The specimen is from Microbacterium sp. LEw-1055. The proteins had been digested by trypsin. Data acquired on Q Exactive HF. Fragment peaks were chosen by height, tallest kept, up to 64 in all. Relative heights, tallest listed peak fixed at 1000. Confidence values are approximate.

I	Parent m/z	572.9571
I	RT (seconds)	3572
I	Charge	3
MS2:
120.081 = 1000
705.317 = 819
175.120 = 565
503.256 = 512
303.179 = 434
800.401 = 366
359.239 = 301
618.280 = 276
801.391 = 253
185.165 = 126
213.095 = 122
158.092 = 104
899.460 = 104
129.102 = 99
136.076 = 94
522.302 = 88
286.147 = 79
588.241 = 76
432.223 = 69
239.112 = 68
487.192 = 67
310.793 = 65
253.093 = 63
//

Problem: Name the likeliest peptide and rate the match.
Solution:
1) LVTHAYDVLSDAEQR, probability 0.98

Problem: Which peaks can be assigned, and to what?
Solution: imm Y (136.08) | y(1)-NH3 (158.09) | y(1) (175.12) | a(2) (185.17) | internal TH (239.11) | y(2)-NH3 (286.15) | y(2) (303.18) | y(3) (432.22) | internal HAYD (487.19) | y(4) (503.26) | b(5) (522.30) | y(5) (618.28) | y(6) (705.32) | b(7) (800.40) | b(8) (899.46)

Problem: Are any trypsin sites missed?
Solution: No site was missed.

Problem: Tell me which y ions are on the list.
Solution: y1, y2, y3, y4, y5 and y6.